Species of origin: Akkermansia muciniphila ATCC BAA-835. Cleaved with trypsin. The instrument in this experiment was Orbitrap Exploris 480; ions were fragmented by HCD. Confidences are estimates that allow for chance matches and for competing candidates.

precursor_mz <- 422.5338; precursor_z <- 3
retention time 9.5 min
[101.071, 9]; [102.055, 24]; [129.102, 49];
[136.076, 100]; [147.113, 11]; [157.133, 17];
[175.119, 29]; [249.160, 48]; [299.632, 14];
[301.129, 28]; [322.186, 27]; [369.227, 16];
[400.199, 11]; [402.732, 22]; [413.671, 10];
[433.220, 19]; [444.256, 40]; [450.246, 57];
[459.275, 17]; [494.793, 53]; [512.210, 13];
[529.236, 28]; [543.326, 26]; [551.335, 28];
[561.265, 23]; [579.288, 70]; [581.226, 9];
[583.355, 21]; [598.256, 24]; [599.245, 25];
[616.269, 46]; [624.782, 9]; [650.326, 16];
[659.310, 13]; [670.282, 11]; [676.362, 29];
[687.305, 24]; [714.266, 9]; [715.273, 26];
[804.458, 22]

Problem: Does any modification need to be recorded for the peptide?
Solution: No, none to report.

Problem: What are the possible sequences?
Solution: {"QREDSAEQFR": "99%"}

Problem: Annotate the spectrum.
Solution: {"a1": 101.071, "imm(E)": 102.055, "y1": 175.119, "b5-H2O++": 299.632, "y2": 322.186, "y3-NH3": 433.220, "y3": 450.246, "b4-NH3": 512.210, "b4": 529.236, "y4": 579.288, "b5-H2O": 598.256, "b5-NH3": 599.245, "b5": 616.269, "y5": 650.326, "a6": 659.310, "b6-NH3": 670.282, "b6": 687.305}

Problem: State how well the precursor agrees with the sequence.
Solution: The calculated m/z comes out at 422.5338, for an error of 0.0 ppm.

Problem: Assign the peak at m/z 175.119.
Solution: The signal at m/z 175.119 corresponds to y1, namely the last residue (R), charge 1+.

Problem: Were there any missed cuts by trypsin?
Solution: 1 found, after R2.

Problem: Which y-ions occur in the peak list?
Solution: y1, y2, y3, y4 and y5.